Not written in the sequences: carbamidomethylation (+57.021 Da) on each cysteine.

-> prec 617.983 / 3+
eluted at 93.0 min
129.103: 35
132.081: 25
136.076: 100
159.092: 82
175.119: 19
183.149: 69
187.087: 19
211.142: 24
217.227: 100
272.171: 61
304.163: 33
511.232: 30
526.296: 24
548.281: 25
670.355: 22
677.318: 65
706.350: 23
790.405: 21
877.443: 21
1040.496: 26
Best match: GPGIYNPLYSIENATSR
Confidence in the match: 0.90
Modifications: none
Elemental formula: C82H126N22O27
Monoisotopic mass: 1850.9163 Da
Intensity explained: 34%
Bonds covered: 6 of 16
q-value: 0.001
Source protein: Penicillin-binding protein PBP2A (pbp2a, A0AAX1K1Z5)
Residues: 273-289
Protein's organism: Streptococcus mutans
Stretches of unproven order: G1-L8, N13-S16
Fragment matches:
| m/z | ion |
|---|---|
| 136.076 | Imm-Y |
| 175.119 | y1 |
| 548.281 | y5 |
| 677.318 | y6 |
| 790.405 | y7 |
| 877.443 | y8 |
| 1040.496 | y9 |

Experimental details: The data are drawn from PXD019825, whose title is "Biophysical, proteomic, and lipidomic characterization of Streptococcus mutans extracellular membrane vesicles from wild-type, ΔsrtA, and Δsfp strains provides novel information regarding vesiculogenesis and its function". The sample was prepared from Streptococcus mutans serotype C. Experimental condition: material: cytoplasmic membrane; medium: Terleckyj defined medium; genotype: sfp deletion. The digestion used trypsin. What were the spectra measured on? Q Exactive HF.